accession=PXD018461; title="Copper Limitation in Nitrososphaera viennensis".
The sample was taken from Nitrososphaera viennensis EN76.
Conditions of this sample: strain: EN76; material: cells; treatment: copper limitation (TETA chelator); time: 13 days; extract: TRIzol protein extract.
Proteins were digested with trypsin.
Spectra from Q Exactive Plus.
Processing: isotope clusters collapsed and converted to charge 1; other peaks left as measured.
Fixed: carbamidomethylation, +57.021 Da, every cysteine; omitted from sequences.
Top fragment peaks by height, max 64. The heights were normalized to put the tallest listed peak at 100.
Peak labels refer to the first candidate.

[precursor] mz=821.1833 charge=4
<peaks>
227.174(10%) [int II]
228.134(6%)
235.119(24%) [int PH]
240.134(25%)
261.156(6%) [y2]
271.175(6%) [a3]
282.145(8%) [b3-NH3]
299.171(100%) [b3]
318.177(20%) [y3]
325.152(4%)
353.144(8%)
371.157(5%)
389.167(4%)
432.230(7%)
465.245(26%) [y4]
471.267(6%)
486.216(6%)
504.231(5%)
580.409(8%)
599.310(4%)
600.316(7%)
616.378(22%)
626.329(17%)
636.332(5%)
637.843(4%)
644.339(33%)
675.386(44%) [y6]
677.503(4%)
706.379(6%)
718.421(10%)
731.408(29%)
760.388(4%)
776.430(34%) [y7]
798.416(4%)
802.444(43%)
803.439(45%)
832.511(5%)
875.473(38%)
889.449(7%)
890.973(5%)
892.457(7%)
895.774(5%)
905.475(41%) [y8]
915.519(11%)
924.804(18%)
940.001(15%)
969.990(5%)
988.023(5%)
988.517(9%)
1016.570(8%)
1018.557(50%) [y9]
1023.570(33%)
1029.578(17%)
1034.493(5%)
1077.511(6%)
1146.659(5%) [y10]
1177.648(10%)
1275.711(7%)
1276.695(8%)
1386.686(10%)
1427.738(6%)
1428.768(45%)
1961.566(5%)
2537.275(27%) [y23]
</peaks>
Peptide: NAIIVPHGTLISQMSSDEIEKIETPIFGNK
Confidence: high
Modifications: none
Elemental formula: C145H237N37O47S
Measured neutral mass: 3280.704 Da